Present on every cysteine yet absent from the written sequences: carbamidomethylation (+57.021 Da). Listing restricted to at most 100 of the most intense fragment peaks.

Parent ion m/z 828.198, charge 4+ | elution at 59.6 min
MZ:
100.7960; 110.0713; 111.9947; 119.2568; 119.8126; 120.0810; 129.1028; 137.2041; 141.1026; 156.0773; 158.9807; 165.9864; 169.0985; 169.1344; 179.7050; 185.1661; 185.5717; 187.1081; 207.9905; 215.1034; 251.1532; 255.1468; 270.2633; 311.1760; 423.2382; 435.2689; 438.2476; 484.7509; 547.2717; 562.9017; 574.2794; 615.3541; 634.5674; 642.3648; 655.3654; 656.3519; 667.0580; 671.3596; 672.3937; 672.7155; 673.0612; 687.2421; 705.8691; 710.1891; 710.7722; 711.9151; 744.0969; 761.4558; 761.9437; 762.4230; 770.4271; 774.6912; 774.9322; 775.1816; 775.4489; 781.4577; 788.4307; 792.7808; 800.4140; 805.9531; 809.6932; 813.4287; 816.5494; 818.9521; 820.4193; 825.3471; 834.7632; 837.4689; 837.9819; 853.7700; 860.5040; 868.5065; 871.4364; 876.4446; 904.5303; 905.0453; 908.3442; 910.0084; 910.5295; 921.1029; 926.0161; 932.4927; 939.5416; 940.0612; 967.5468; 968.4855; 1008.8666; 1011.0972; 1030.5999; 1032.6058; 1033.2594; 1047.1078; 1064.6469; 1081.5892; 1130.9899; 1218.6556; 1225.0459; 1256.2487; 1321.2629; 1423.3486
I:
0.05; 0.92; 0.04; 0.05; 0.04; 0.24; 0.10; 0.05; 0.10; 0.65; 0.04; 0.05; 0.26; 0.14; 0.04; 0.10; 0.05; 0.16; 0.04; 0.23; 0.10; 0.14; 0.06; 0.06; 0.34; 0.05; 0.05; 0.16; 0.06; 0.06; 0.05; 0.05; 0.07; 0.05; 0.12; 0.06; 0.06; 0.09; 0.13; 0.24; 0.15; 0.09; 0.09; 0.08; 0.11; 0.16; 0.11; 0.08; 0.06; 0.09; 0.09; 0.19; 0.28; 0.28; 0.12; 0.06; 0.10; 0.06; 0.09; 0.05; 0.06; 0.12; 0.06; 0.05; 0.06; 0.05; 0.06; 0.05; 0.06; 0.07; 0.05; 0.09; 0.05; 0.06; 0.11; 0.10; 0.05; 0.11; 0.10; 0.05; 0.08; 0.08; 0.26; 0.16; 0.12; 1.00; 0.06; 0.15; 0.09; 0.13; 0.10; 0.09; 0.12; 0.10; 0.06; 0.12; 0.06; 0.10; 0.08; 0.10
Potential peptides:
* VDPVNFKLLSHCLLVTLAAHLPAEFTPAVH: fairly confident, 90%
Matched intensity: 39%
Bond coverage: 13 of 29
Order not fixed by the main ion series: V1-D2, P3-C12, V15-A19, F25-T26, P27-A28
Interpreted peaks: {"y(9)": 968.4855, "imm H": 110.0713, "y(1)": 156.0773, "y(4)": 423.2382, "imm F": 120.0810, "b(2)": 215.1034, "y(9) 2+": 484.7509, "a(2)": 187.1081, "y(2)": 255.1468, "y(11)": 1218.6556, "b(16)-H2O 2+": 910.0084, "y(10)": 1081.5892, "y(7)": 800.4140, "y(6)": 671.3596, "b(12) 2+": 705.8691, "b(13) 2+": 762.4230, "b(21) 3+": 781.4577, "internal PVN": 311.1760, "y(8)": 871.4364, "b(14) 2+": 818.9521, "y(16) 2+": 837.4689}

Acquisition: Sample: Homo sapiens. Which fragmentation method? HCD.